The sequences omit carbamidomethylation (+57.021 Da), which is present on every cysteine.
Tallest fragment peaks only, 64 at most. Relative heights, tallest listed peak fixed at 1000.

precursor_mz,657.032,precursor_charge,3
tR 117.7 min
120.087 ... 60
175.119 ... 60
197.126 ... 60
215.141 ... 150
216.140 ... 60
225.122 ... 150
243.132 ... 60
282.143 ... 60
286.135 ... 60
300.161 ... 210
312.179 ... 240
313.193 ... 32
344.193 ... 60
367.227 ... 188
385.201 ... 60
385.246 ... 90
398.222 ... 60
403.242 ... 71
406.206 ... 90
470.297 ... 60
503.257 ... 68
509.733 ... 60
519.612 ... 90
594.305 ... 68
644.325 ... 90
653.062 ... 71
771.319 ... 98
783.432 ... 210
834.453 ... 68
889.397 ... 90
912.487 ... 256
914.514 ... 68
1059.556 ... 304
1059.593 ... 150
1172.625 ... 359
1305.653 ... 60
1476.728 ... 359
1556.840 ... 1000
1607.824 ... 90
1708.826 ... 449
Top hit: ELGIPSTVLFETTGLVHR [high, 99%]
Modified residues: none
Share of listed intensity explained: 52%
Cleavages seen: 9 of 17
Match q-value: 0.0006
Protein match: GAS2 protein 3 (D915_000219, A0A4E0S0H9)
Protein positions: 203-220
Taxon: Fasciola hepatica
Precursor neutral mass: 1968.074 Da
Residues whose order the peaks leave open: E1-L2, P5-V8, T12-V16
Assignments:
175.119 y1
312.179 y2
783.432 y7
912.487 y8
1059.556 y9
1172.625 y10
1556.840 y14
243.132 b2
300.161 b3
225.122 b2-H2O
282.143 b3-H2O
215.141 a2

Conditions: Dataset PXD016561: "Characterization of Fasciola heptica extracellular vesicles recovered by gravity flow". The sample material stems from Fasciola hepatica. The study characterises the protein cargo of extracellular vesicles released in vitro by adult Fasciola hepatica and isolated by a gravity flow dialysis method, comparing it with vesicles from differential centrifugation, and tests their immunomodulatory effects on murine dendritic cells. The deposited data are a shotgun proteomics identification of the gravity-flow vesicles. Recorded for this sample: material: extracellular vesicles from excretory-secretory products; time: adult stage, 5 h culture; extract: gravity flow dialysis isolation. Proteins were cut into peptides with trypsin.